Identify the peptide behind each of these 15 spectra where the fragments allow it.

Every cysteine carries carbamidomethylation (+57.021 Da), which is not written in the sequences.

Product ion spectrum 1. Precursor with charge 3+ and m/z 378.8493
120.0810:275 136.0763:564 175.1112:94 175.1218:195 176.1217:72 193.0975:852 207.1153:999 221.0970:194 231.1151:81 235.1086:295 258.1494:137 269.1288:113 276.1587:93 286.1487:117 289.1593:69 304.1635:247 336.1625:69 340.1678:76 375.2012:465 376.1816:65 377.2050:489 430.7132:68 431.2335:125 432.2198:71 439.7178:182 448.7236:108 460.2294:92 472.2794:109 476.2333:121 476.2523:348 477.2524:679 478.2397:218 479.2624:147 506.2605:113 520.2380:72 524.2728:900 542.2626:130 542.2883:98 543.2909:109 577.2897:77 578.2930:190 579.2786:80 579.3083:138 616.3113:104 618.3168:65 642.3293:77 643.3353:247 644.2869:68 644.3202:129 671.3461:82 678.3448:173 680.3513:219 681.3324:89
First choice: SGQLERCER (confidence 90%)
Modifications: only the fixed ones
Calculated monoisotopic mass: 1133.5248 Da
Intensity explained: 14%
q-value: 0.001
Protein's organism: Homo sapiens
Annotated peaks: {"175.1218": "y1", "286.1487": "y2-H2O", "304.1635": "y2", "524.2728": "y8++", "671.3461": "b6"}

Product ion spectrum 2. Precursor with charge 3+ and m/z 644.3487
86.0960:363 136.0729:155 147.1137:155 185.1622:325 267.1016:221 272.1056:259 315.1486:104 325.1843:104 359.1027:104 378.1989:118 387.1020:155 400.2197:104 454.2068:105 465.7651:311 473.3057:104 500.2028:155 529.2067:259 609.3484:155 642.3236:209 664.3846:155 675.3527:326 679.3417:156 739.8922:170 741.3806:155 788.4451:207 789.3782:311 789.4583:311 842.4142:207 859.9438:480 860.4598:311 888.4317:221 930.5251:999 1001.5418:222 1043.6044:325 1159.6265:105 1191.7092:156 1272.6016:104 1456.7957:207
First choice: RLPEGTFSIPASAVPCTK (confidence 90%)
Modifications: only the fixed ones
Calculated monoisotopic mass: 1929.9982 Da
Intensity explained: 21%
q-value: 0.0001
Protein's organism: Homo sapiens
Annotated peaks: {"86.0960": "imm L/I", "147.1137": "y1", "675.3527": "y6", "842.4142": "b16++", "860.4598": "a8", "888.4317": "b8", "1001.5418": "b9"}

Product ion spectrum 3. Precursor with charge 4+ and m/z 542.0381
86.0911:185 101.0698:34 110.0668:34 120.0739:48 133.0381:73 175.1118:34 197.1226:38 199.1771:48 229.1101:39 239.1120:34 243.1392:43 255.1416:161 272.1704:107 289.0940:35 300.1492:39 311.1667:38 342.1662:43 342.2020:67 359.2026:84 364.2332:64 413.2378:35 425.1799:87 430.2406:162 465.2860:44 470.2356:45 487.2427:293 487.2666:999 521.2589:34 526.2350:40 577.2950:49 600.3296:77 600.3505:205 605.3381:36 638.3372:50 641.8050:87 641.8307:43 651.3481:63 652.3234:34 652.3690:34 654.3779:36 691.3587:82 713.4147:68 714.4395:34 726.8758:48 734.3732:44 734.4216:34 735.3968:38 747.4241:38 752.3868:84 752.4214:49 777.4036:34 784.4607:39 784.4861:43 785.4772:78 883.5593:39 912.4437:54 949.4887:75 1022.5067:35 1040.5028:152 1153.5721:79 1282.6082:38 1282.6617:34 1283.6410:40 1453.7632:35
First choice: LLHTADTCQLEVALIGASPR (confidence 99%)
Modifications: only the fixed ones
Calculated monoisotopic mass: 2164.1310 Da
Intensity explained: 65%
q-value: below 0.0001
Protein's organism: Homo sapiens
Annotated peaks: {"101.0698": "imm Q", "199.1771": "a2", "239.1120": "int. HT", "243.1392": "int. LE", "255.1416": "y2-NH3", "272.1704": "y2", "289.0940": "int. CQ", "342.1662": "y3-NH3", "342.2020": "int. LEV", "359.2026": "y3", "364.2332": "b3", "413.2378": "int. LEVA", "425.1799": "int. HTAD", "430.2406": "y4", "465.2860": "b4", "470.2356": "y5-NH3", "487.2666": "y5", "577.2950": "b10++", "600.3505": "y6", "641.8050": "b11++", "651.3481": "b6", "691.3587": "b12++", "713.4147": "y7", "726.8758": "b13++", "734.3732": "b7-H2O", "752.3868": "b7", "784.4607": "y8", "883.5593": "y9", "912.4437": "b8", "1022.5067": "b9-H2O", "1040.5028": "b9", "1153.5721": "b10", "1282.6082": "b11"}

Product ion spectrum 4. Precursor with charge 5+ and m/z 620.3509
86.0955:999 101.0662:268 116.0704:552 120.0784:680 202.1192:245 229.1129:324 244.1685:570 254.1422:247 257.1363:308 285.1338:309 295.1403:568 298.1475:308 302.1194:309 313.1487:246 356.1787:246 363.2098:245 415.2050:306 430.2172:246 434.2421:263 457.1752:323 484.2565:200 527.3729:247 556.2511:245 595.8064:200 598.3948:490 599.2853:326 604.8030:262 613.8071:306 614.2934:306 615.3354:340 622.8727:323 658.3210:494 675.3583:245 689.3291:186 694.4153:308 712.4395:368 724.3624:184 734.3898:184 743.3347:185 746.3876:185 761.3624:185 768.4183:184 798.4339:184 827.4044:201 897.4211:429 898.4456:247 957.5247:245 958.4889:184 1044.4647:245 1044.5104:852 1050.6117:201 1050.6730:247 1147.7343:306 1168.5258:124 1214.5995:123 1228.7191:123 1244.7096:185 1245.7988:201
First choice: FGHSQTPAAFLSALLPSQPPPAAVNALGLPK (confidence 90%)
Modifications: none
Calculated monoisotopic mass: 3096.6760 Da
Intensity explained: 44%
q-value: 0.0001
Protein's organism: Homo sapiens
Annotated peaks: {"86.0955": "imm L/I", "120.0784": "imm F", "244.1685": "y2", "295.1403": "int. PSQ-H2O", "313.1487": "int. PSQ", "363.2098": "int. PPPA", "434.2421": "int. PPPAA", "527.3729": "y5", "598.3948": "y6", "613.8071": "b12-H2O++", "614.2934": "b12-NH3++", "622.8727": "y13++", "658.3210": "b13++", "712.4395": "y7", "897.4211": "b9", "1044.5104": "b10", "1050.6117": "y11", "1244.7096": "y13"}

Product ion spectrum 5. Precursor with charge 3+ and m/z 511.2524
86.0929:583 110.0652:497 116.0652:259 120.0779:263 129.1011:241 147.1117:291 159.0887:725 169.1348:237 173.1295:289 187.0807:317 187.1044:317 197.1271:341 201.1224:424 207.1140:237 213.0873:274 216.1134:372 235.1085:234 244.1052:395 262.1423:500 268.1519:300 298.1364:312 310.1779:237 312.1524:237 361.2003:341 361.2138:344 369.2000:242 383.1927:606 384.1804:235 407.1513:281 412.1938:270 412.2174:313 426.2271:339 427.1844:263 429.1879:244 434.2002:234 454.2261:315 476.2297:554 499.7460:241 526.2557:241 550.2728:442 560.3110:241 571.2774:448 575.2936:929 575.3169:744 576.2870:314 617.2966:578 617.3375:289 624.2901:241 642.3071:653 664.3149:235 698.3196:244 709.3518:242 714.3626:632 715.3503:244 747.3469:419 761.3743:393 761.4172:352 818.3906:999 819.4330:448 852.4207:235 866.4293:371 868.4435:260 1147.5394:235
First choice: TSPVADAAGWVDVDK selected as M+1 (confidence 90%)
Modifications: none
Calculated monoisotopic mass: 1529.7362 Da
Intensity explained: 34%
Annotated peaks: {"129.1011": "y1-H2O", "147.1117": "y1", "159.0887": "imm W", "262.1423": "y2", "361.2138": "y3", "383.1927": "int. PVAD", "454.2261": "int. PVADA", "476.2297": "y4", "571.2774": "b6", "575.2936": "y5", "576.2870": "y5 isotope", "624.2901": "b7-H2O", "642.3071": "b7", "715.3503": "y14++", "761.3743": "y6", "818.3906": "y7"}

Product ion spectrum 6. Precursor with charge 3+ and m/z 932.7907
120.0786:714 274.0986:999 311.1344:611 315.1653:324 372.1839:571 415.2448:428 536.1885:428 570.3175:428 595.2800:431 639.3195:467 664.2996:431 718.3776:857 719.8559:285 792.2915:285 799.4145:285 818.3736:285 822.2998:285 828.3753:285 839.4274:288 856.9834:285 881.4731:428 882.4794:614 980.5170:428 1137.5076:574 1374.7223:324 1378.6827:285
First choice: ESATTGPSDEGSGTTGLSAGVTVTSGQSVR (confidence 60%); alternatively YFAGNLASGGAAGATSLCFVYPLDFAR (confidence 15%)
Annotated peaks (first sequence): {"839.4274": "y18++"}

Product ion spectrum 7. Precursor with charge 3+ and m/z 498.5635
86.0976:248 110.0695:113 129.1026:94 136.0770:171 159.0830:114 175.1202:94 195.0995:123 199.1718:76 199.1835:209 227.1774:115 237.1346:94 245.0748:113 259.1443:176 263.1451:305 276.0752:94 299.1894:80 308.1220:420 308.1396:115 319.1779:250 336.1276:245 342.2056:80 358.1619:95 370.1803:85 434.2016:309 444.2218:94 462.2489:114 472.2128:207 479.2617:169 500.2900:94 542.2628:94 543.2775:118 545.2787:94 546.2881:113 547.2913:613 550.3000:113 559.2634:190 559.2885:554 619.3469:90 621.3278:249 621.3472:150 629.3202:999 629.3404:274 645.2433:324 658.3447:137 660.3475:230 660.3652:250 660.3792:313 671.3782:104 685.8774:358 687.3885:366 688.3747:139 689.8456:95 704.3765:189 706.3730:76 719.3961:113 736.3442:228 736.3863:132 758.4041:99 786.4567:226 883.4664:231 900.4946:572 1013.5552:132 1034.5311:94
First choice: DCPSGQLDAAGFQK (confidence 90%)
Modifications: only the fixed ones
Calculated monoisotopic mass: 1492.6616 Da
Intensity explained: 15%
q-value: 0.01
Protein's organism: Homo sapiens
Annotated peaks: {"86.0976": "imm L/I", "129.1026": "y1-H2O", "276.0752": "b2", "462.2489": "y4-NH3", "479.2617": "y4", "550.3000": "y5", "621.3278": "y6", "645.2433": "b6", "689.8456": "y13++", "736.3442": "y7", "1034.5311": "y10"}

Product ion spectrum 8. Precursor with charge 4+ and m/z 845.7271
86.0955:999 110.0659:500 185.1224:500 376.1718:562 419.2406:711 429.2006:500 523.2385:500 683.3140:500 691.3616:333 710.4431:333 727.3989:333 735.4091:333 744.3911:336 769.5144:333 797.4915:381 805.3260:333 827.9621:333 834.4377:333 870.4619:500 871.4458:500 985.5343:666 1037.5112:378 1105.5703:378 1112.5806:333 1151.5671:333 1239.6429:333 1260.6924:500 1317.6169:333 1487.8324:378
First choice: IAALLDLPIQPTTEVLGFGLGSSTSTQHLPFR (confidence 60%)
Annotated peaks: {"86.0955": "imm L/I", "185.1224": "b2", "419.2406": "y3", "429.2006": "int. PTTE", "710.4431": "b7", "744.3911": "y14++", "985.5343": "y8", "1317.6169": "y12"}

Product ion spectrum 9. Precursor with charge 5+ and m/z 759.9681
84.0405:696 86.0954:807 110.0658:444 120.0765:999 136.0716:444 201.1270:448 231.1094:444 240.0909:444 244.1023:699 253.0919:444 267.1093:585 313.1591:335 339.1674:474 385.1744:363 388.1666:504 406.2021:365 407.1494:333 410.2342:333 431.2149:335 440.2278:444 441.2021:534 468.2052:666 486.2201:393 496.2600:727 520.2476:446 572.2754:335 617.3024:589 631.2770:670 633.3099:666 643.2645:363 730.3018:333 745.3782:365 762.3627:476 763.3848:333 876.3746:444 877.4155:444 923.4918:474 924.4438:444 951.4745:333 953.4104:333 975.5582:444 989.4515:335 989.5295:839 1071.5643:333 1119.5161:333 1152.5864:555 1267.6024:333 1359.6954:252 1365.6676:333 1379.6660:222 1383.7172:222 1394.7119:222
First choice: ELNEYLEQFVGDQEAWHELAELYINEHDYAK (confidence 90%)
Modifications: none
Calculated monoisotopic mass: 3794.7377 Da
Intensity explained: 32%
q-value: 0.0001
Protein's organism: Homo sapiens
Annotated peaks: {"86.0954": "imm L/I", "201.1270": "y2-NH3", "339.1674": "b3-H2O", "406.2021": "int. EYL", "468.2052": "b4-H2O", "486.2201": "b4", "496.2600": "y4", "520.2476": "int. LNEY", "631.2770": "b5-H2O", "633.3099": "y5", "762.3627": "b6", "876.3746": "y7", "877.4155": "y22+++", "989.4515": "y8", "1394.7119": "y11"}

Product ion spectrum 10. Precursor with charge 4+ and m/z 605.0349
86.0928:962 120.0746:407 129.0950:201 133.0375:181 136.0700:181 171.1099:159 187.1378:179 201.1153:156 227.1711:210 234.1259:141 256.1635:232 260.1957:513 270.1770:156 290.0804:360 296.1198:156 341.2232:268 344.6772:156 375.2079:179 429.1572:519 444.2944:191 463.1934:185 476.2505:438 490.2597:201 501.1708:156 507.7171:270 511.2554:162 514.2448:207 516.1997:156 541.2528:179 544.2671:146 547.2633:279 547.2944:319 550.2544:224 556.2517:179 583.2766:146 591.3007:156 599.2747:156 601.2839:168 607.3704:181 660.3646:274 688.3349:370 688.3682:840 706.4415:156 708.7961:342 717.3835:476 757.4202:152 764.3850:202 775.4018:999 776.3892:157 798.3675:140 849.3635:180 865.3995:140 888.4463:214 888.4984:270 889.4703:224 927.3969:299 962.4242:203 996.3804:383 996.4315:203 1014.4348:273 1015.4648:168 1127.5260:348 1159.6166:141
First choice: FPEDHTAESICELLSPTDDLK (confidence 99%)
Modifications: only the fixed ones
Calculated monoisotopic mass: 2416.1104 Da
Intensity explained: 29%
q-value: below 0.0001
Protein's organism: Homo sapiens
Annotated peaks: {"260.1957": "y2", "344.6772": "y6++", "490.2597": "y4", "507.7171": "b9++", "591.3007": "y5", "688.3349": "y6", "708.7961": "b12++", "775.4018": "y7", "798.3675": "b7", "865.3995": "b15++", "888.4463": "y8", "927.3969": "b8", "996.3804": "b9-H2O", "1014.4348": "b9", "1127.5260": "b10"}

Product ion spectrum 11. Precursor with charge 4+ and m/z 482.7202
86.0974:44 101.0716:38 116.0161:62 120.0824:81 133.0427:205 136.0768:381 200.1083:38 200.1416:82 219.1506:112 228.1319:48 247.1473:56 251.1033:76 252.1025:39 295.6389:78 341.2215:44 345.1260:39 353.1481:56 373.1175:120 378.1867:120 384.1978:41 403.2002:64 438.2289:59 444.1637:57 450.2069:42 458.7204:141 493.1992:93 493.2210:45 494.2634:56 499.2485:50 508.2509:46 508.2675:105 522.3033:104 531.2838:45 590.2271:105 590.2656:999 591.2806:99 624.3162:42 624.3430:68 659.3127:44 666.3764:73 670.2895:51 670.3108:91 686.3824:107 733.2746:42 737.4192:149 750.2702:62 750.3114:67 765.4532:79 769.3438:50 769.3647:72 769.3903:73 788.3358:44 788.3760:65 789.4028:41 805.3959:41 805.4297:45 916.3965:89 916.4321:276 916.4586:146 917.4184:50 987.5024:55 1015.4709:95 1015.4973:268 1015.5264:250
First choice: FVFHQEQVYCPDCAK (confidence 99%)
Modifications: only the fixed ones
Calculated monoisotopic mass: 1926.8393 Da
Intensity explained: 56%
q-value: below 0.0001
Annotated peaks: {"101.0716": "imm Q", "120.0824": "imm F", "133.0427": "imm C(cam)", "136.0768": "imm Y", "200.1416": "y2-H2O", "219.1506": "a2", "228.1319": "int. QV", "247.1473": "b2", "295.6389": "y5++", "373.1175": "int. CPD", "378.1867": "y3", "444.1637": "int. PDCA", "450.2069": "b7-NH3++", "458.7204": "b7++", "493.1992": "y4", "499.2485": "b8-H2O++", "508.2509": "b8++", "531.2838": "b4", "590.2656": "y5", "659.3127": "b5", "733.2746": "y6-NH3", "750.3114": "y6", "788.3760": "b6", "916.4321": "b7", "987.5024": "a8", "1015.4973": "b8"}

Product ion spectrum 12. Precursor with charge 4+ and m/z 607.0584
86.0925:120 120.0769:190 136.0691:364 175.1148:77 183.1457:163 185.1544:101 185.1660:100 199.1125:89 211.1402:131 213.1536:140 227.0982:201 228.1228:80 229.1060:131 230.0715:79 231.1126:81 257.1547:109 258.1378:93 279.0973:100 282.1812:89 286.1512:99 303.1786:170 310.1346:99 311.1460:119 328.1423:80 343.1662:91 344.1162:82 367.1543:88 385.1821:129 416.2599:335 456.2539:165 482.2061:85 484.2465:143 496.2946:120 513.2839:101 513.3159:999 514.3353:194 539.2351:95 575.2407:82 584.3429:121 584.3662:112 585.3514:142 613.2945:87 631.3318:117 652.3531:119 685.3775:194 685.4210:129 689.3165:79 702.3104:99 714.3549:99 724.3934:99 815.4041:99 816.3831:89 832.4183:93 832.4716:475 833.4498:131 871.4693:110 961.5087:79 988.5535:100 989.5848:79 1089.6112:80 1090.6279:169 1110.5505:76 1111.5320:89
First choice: VLLNDGGYYDPETGVFTAPLAGR (confidence 99%)
Modifications: none
Calculated monoisotopic mass: 2424.1961 Da
Intensity explained: 43%
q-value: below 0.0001
Protein's organism: Homo sapiens
Annotated peaks: {"175.1148": "y1", "185.1660": "a2", "213.1536": "b2", "230.0715": "int. DGG", "257.1547": "y5++", "282.1812": "int. APL", "286.1512": "y3-NH3", "303.1786": "y3", "344.1162": "int. NDGG", "416.2599": "y4", "496.2946": "y5-NH3", "513.3159": "y5", "584.3429": "y6", "652.3531": "b7-NH3", "685.3775": "y7", "815.4041": "b8-NH3", "832.4183": "b8", "832.4716": "y8", "988.5535": "y10", "1089.6112": "y11", "1110.5505": "b10"}

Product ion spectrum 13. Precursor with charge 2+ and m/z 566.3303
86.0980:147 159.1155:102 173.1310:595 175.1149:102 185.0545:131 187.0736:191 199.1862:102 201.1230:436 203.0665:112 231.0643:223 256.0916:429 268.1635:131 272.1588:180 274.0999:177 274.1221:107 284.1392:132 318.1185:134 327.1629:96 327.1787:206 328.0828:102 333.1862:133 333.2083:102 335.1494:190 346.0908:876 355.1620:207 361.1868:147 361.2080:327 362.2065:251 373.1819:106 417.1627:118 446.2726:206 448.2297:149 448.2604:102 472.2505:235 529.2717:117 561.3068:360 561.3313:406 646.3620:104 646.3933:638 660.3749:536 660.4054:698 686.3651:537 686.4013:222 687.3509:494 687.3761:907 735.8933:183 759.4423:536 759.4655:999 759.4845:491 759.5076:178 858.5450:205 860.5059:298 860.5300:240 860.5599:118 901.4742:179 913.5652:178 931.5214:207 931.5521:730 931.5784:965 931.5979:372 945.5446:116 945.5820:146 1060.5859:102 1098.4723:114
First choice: LCVLCLVVR (confidence 90%)
Modifications: only the fixed ones
Calculated monoisotopic mass: 1130.6304 Da
Intensity explained: 10%
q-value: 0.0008
Protein's organism: Homo sapiens
Annotated peaks: {"86.0980": "imm L/I", "175.1149": "y1", "274.1221": "b2", "373.1819": "b3", "646.3620": "y5", "759.4655": "y6", "858.5450": "y7"}

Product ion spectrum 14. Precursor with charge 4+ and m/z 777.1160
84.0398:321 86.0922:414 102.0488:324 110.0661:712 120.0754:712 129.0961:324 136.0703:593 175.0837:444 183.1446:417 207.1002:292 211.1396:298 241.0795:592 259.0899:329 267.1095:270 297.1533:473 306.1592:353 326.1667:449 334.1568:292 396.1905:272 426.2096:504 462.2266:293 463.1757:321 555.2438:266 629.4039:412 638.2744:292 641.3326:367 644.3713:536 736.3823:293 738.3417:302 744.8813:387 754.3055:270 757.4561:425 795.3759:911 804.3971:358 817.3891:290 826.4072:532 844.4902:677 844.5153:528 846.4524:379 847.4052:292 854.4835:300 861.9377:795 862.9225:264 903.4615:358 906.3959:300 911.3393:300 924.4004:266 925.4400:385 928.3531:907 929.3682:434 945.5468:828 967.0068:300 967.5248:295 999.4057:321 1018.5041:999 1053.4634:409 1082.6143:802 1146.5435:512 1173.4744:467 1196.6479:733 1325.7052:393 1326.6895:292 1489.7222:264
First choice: SSAPAQEEEEDPLAYYENHTSQIEIVR (confidence 90%)
Modifications: none
Calculated monoisotopic mass: 3104.4211 Da
Intensity explained: 34%
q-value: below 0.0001
Protein's organism: Homo sapiens
Annotated peaks: {"297.1533": "int. PAQ", "396.1905": "b5-H2O", "555.2438": "int. PAQEE", "629.4039": "y5", "736.3823": "y12-NH3++", "744.8813": "y12++", "757.4561": "y6", "817.3891": "y13-H2O++", "826.4072": "y13++", "844.4902": "y7", "861.9377": "y14++", "929.3682": "b9", "945.5468": "y8", "967.0068": "y16++", "967.5248": "y16++ isotope", "1082.6143": "y9", "1173.4744": "b11", "1196.6479": "y10", "1325.7052": "y11", "1326.6895": "y11 isotope"}

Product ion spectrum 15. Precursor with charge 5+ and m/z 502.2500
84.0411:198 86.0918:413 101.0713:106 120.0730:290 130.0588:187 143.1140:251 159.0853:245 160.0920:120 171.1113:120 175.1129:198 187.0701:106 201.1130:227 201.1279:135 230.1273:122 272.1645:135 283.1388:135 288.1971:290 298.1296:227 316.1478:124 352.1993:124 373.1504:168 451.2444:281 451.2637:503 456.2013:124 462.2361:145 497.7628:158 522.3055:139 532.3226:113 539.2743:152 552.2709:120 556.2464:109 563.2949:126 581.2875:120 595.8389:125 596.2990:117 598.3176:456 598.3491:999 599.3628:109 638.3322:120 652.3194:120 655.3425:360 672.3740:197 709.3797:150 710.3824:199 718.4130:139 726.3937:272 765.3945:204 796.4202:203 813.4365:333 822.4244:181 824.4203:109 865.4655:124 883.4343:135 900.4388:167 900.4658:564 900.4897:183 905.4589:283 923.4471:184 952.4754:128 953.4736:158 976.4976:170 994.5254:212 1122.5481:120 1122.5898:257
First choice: AVTLHDQGTAQWADLSSQFYLR (confidence 99%)
Modifications: none
Calculated monoisotopic mass: 2506.2241 Da
Intensity explained: 53%
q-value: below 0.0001
Protein's organism: Homo sapiens
Annotated peaks: {"101.0713": "imm Q", "143.1140": "a2", "171.1113": "b2", "175.1129": "y1", "187.0701": "int. AD", "201.1279": "int. VT", "272.1645": "b3", "288.1971": "y2", "316.1478": "int. DLS", "352.1993": "int. TLH", "373.1504": "int. WAD", "451.2637": "y3", "462.2361": "b9++", "497.7628": "b10++", "522.3055": "b5", "581.2875": "y4-NH3", "598.3491": "y4", "599.3628": "y4 isotope", "709.3797": "y5-NH3", "726.3937": "y5", "765.3945": "b7", "796.4202": "y6-NH3", "813.4365": "y6", "822.4244": "b8", "883.4343": "y7-NH3", "900.4658": "y7", "905.4589": "b9-H2O", "923.4471": "b9", "976.4976": "b10-H2O", "994.5254": "b10", "1122.5481": "b11"}

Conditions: Species: Homo sapiens. Digestion protease: trypsin. Measured on TripleTOF 5600.